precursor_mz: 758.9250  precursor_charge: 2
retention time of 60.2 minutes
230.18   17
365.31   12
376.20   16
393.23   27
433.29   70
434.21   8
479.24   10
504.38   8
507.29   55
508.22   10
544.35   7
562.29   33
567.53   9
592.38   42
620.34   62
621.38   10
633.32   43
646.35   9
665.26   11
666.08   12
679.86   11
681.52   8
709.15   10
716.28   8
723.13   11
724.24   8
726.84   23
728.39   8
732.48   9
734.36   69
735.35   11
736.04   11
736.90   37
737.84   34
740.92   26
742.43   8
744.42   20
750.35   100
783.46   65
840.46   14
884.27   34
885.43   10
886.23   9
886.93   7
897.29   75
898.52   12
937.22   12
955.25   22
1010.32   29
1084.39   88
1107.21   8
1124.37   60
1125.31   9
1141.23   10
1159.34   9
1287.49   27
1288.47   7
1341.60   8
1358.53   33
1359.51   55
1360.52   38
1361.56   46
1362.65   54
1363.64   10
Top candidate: [TMT6plex]-YNLYTAEGK[TMT6plex], confident
Modifications: a TMT 6/10/11-plex tag on the N-terminus and a TMT 6/10/11-plex tag on K9
Chemical formula: C64[13C]8H111N13[15N]2O20
Precursor mass error: +1.0 ppm
Backbone bonds with an ion: 8 of 8
Stretches of unproven order: none
Peak annotations: 365.31 a(1), 376.20 y(1), 393.23 b(1), 433.29 y(2), 434.21 y(2) M+1, 479.24 a(2), 507.29 b(2), 508.22 b(2) M+1, 544.35 y(3)-H2O, 562.29 y(3), 592.38 a(3), 620.34 b(3), 621.38 b(3) M+1, 633.32 y(4), 716.28 y(5)-H2O, 734.36 y(5), 735.35 y(5) M+1, 783.46 b(4), 884.27 b(5), 885.43 b(5) M+1, 897.29 y(6), 955.25 b(6), 1010.32 y(7), 1084.39 b(7), 1124.37 y(8), 1125.31 y(8) M+1

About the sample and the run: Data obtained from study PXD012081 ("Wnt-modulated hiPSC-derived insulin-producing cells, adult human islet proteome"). The sample under study is from Homo sapiens. The sample: run type: fraction series; material: hiPSC-derived pancreatic endocrine cells and adult pancreatic islets (mixed in TMT pool); extract: basic pH reversed-phase peptide fraction. Protein digestion was performed with trypsin. For these measurements the instrument was Orbitrap Fusion and fragmentation was done by CID. Expect fragment mass errors of up to 0.5 m/z.